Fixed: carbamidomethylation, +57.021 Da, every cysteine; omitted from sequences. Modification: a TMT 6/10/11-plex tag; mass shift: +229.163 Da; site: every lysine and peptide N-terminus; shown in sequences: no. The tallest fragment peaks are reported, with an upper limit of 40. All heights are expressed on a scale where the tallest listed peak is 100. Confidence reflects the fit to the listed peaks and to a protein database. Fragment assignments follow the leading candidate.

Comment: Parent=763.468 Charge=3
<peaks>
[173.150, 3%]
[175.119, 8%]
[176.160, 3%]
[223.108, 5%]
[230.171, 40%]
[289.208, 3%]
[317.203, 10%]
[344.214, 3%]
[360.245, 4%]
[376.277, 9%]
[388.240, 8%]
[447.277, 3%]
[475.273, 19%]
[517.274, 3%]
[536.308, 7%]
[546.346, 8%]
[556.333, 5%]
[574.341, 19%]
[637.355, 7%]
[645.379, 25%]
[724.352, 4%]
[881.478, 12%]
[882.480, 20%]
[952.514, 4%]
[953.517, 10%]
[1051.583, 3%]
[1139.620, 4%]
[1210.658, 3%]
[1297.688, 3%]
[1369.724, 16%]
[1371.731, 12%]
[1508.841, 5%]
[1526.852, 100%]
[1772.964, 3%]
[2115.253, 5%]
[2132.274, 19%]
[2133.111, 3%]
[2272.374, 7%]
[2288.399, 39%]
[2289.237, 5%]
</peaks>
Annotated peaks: 175.119 is y1; 344.214 is b1; 2288.399 is precursor; 230.171 is whole tag
Proposed peptide: NLTLKIEQETQKR - tentative
Neutral mass: 2287.382 Da

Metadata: This sample is of Homo sapiens origin. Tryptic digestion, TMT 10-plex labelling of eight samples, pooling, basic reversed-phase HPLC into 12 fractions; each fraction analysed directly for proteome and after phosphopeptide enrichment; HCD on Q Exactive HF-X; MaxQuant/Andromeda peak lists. Digested with trypsin. MS/MS acquired on Q Exactive HF-X. These are deconvoluted peaks, so an ion of higher charge, the precursor included, can appear at its 1+ m/z.